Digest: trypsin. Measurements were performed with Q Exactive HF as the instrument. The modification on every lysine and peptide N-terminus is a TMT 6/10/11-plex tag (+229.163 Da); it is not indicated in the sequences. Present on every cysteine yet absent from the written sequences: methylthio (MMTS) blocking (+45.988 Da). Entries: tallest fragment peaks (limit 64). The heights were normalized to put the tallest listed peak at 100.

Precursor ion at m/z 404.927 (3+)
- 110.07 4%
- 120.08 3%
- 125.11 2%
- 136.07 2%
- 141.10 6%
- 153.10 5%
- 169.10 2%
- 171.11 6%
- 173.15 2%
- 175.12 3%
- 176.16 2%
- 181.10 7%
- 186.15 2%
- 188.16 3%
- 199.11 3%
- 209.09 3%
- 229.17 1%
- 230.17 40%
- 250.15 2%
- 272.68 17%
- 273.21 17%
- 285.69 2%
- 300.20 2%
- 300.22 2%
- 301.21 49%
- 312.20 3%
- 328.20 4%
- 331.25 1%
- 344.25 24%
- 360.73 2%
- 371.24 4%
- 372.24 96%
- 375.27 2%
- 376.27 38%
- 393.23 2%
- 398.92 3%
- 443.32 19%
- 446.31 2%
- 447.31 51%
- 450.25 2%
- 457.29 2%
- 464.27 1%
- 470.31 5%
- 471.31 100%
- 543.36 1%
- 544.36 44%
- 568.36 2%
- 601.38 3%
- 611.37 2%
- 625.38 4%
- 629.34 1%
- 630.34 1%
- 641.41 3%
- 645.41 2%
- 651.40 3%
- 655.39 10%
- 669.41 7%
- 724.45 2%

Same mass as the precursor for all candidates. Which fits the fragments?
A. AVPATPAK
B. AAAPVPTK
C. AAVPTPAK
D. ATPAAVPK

C; AAVPTPAK.

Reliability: 99%
Fragment annotation:
* 376.27 = y_1
* 447.31 = y_2
* 544.36 = y_3
* 272.68 = y_3²⁺
* 645.41 = y_4
* 301.21 = b_1
* 372.24 = b_2
* 471.31 = b_3
* 568.36 = b_4
* 669.41 = b_5
* 724.45 = y_5-H2O
* 651.40 = b_5-H2O
* 273.21 = a_1
* 344.25 = a_2
* 443.32 = a_3
* 641.41 = a_5
* 398.92 = parent-H2O³⁺
* 141.10 = internal PA-CO
* 169.10 = internal PA
* 171.11 = internal AV
* 181.10 = internal PT-H2O
* 199.11 = internal PT
* 230.17 = tag ion